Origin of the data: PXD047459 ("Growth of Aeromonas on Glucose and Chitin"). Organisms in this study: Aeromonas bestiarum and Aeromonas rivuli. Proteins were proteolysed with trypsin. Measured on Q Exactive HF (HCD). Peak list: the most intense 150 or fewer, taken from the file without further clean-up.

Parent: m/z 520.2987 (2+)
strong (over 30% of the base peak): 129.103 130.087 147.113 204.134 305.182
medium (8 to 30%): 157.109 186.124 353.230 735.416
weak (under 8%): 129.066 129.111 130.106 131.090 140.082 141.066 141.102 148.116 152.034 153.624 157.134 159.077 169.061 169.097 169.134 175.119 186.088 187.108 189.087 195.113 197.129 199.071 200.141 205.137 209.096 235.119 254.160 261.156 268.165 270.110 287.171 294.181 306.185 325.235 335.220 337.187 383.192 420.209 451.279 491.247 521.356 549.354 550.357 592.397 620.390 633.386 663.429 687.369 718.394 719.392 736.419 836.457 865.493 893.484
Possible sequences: {"RPVPVADTGK": "firm"}
Formula: C45H78N14O14 | Monoisotopic mass: 1038.5822 Da | Matched intensity: 84% | Protein match: Aconitate hydratase B (acnB, A0ABT7PZH7) | Position in protein: 371-380 | Precursor neutral mass: 1038.583 Da
Annotated peaks: 129.103 -> y(1)-H2O, 305.182 -> y(3), 130.087 -> y(1)-NH3, 147.113 -> y(1), 204.134 -> y(2), 735.416 -> b(7), 186.124 -> y(2)-H2O, 353.230 -> b(3), 736.419 -> b(7) isotope, 169.134 -> int. PV-CO, 197.129 -> int. PV, 893.484 -> b(9), 306.185 -> y(3) isotope, 549.354 -> b(5), 130.106 -> y(1)-H2O isotope, 620.390 -> b(6), 383.192 -> int. PVAD, 718.394 -> b(7)-NH3, 148.116 -> y(1) isotope, 687.369 -> y(7), 420.209 -> y(4), 521.356 -> a(5), 187.108 -> y(2)-NH3, 159.077 -> int. TG, 294.181 -> int. PVP, 865.493 -> a(9), 141.066 -> int. TG-H2O, 131.090 -> y(1)-NH3 isotope, 254.160 -> b(2), 491.247 -> y(5), 719.392 -> b(7)-NH3 isotope, 205.137 -> y(2) isotope, 592.397 -> a(6), 287.171 -> y(3)-H2O, 325.235 -> a(3), 268.165 -> int. PVA, 335.220 -> b(3)-H2O, 836.457 -> b(8), 550.357 -> b(5) isotope, 129.111 -> a(1)